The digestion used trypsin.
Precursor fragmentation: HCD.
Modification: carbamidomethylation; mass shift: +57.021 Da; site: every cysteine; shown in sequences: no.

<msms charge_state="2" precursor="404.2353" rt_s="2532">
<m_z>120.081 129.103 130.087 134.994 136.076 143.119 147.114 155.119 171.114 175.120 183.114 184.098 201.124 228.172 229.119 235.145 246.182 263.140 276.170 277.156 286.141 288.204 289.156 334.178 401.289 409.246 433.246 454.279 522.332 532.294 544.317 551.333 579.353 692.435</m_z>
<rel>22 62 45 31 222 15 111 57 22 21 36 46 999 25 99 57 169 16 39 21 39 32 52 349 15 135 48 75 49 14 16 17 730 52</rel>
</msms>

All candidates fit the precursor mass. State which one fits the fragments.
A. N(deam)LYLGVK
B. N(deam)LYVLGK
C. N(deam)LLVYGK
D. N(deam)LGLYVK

D fits best.

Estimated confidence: 0.99
Fragment ions: 129.103 y1-H2O, 130.087 y1-NH3, 136.076 imm(Y), 143.119 internal-LG-CO, 147.114 y1, 171.114 internal-LG, 201.124 a2, 228.172 y2-H2O, 229.119 b2, 235.145 internal-YV-CO, 246.182 y2, 263.140 internal-YV, 277.156 internal-LY, 286.141 b3, 334.178 internal-GLY, 409.246 y3, 433.246 internal-GLYV, 522.332 y4, 579.353 y5, 692.435 y6